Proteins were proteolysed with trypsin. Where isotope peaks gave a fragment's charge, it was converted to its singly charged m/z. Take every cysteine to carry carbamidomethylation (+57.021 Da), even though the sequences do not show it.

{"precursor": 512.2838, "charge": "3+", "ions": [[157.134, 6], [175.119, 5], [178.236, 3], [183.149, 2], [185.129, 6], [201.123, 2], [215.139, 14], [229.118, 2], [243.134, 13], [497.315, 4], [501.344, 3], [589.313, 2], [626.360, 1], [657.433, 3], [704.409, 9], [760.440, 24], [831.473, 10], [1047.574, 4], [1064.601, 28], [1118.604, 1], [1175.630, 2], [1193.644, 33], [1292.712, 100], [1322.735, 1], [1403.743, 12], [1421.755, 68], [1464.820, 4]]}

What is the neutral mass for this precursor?
1533.830 Da [(m/z − 1.00728) × 3].

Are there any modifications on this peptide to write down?
No modification to report.

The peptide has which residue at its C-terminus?
Arginine [R].

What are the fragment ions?
175.119 → y1+
704.409 → y6+
1064.601 → y9+
1193.644 → y10+
1292.712 → y11+
1421.755 → y12+
243.134 → b2+
1047.574 → y9-NH3+
1175.630 → y10-H2O+
1403.743 → y12-H2O+
215.139 → a2+
201.123 → int. EV-CO
229.118 → int. EV

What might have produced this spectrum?
IEVEGFRPGLYVR 99%

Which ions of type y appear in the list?
y1, y6, y9, y10, y11 and y12.

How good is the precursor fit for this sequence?
The calculated value is m/z 512.2841, and the resulting error is -0.5 ppm.